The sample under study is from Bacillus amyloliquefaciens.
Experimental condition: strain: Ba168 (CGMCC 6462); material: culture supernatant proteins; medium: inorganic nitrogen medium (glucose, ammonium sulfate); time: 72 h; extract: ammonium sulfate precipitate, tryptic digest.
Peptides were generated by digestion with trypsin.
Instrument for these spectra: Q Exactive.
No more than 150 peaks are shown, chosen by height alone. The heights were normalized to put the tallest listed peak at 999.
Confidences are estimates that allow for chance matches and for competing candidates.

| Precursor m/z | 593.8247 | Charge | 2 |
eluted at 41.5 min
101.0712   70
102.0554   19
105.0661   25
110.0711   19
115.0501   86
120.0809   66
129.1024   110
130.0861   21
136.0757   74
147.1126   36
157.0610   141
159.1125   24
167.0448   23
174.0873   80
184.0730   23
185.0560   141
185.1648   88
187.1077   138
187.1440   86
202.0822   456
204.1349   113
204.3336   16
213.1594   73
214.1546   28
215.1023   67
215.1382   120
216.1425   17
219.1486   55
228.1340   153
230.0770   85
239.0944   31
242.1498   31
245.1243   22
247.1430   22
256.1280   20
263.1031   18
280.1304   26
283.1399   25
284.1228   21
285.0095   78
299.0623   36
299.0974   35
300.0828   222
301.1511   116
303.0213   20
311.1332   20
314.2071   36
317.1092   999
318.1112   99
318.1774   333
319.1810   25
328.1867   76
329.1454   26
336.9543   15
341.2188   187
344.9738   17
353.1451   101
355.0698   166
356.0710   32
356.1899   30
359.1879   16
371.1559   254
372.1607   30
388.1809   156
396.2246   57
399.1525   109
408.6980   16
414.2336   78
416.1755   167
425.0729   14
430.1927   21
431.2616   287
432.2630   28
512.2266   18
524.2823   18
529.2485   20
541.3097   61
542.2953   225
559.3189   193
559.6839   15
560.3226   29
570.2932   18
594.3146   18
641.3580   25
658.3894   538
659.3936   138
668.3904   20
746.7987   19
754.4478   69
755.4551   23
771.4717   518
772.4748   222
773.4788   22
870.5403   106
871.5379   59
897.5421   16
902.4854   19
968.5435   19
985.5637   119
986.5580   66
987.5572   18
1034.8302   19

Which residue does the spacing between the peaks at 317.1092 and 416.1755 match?
For a gap of 99.0663, the match is valine (V), with residue mass 99.0684.

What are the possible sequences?
SNDVIVQLNGK - 99%

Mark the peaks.
317.1092 b3; 658.3894 y6; 771.4717 y7; 202.0822 b2; 318.1774 y3; 431.2616 y4; 542.2953 y5-NH3; 300.0828 b3-NH3; 772.4748 y7 isotope; 559.3189 y5; 341.2188 internal-IVQ; 416.1755 b4; 388.1809 a4; 228.1340 internal-VQ; 185.0560 b2-NH3; 187.1077 y2-NH3; 659.3936 y6 isotope; 985.5637 y9; 301.1511 y3-NH3; 204.1349 y2; 129.1024 y1-H2O; 399.1525 b4-NH3; 870.5403 y8; 318.1112 b3 isotope; 185.1648 internal-VI-CO; 230.0770 internal-ND; 174.0873 a2; 414.2336 y4-NH3; 328.1867 internal-DVI; 213.1594 internal-VI; 101.0712 imm(Q); 754.4478 y7-NH3; 215.1023 internal-DV; 871.5379 y8 isotope; 147.1126 y1; 299.0974 b3-H2O; 242.1498 internal-QL; 356.1899 internal-QLN; 560.3226 y5 isotope; 432.2630 y4 isotope; 214.1546 internal-QL-CO; 329.1454 internal-NDV; 319.1810 y3 isotope; 641.3580 y6-NH3; 755.4551 y7-NH3 isotope; 184.0730 b2-H2O; 773.4788 y7 2nd isotope; 130.0861 y1-NH3; 968.5435 y9-NH3

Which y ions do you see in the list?
y1, y2, y3, y4, y5, y6, y7, y8 and y9.

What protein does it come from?
S1C family serine protease (PV946_17635, A0AAP3YGY2), residues 396 to 406.